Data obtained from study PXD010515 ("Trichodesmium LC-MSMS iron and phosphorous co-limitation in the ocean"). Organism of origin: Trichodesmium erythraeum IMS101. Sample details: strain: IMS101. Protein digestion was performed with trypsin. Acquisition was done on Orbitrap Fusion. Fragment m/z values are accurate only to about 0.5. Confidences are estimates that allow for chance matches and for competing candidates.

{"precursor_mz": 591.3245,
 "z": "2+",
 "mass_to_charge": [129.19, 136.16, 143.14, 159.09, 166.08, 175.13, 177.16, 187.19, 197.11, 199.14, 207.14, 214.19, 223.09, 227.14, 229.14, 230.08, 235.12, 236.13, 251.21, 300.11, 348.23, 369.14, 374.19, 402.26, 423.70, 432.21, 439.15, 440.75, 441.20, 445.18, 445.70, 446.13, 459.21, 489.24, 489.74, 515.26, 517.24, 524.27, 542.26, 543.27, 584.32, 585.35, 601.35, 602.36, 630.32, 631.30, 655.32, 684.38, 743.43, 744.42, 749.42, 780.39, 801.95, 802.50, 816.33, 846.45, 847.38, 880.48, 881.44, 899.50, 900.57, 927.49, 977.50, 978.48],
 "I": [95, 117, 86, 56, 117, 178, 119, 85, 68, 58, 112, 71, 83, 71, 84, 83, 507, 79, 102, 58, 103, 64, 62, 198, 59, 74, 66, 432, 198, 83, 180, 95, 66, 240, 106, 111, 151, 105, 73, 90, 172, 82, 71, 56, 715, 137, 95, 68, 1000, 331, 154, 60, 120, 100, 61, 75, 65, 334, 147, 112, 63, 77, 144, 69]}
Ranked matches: {"GFPHLIDQVR": 0.99}
Precursor mass error: -0.7 ppm
Share of listed intensity explained: 49%
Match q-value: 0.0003
Protein: Cob(I)yrinic acid a,c-diamide adenosyltransferase (Tery_4685, Q10VS5)
Residues: 81-90
Fragment ions: 175.13 -> y1 | 177.16 -> a2 | 402.26 -> y3 | 439.15 -> b4 | 440.75 -> y7++ | 489.24 -> y8++ | 517.24 -> y4 | 524.27 -> a5 | 630.32 -> y5 | 631.30 -> y5 iso1 | 743.43 -> y6 | 744.42 -> y6 iso1 | 780.39 -> b7 | 880.48 -> y7 | 881.44 -> y7 iso1 | 977.50 -> y8 | 978.48 -> y8 iso1